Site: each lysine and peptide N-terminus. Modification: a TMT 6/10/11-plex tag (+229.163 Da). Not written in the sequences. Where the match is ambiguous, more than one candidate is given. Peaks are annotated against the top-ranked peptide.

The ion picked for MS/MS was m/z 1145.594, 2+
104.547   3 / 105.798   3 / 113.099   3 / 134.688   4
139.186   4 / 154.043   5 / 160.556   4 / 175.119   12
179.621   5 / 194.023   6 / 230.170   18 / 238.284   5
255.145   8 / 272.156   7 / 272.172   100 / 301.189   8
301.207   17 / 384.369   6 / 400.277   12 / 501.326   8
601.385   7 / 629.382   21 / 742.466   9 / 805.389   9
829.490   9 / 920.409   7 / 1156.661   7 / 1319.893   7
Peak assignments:
175.12	y1
230.17	cleaved tag
255.15	y2-NH3
272.17	y2
301.21	b1
400.28	b2
501.33	b3
601.39	a4
629.38	b4
742.47	b5
805.39	y7
829.49	b6
920.41	y8
ID: AVTQISVDLVDDYPASDPR 99%
Modifications: only the fixed ones | Monoisotopic mass: 2289.1691 Da | Matched intensity: 75% | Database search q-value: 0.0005 | Neutral mass: 2289.173 Da | Order taken from the database: V7-D11, Y13-D17

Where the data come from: The specimen is from Canis lupus familiaris. The sample: strain: MDCK-II. The enzyme used for digestion was trypsin. These spectra were measured on Orbitrap Fusion Lumos.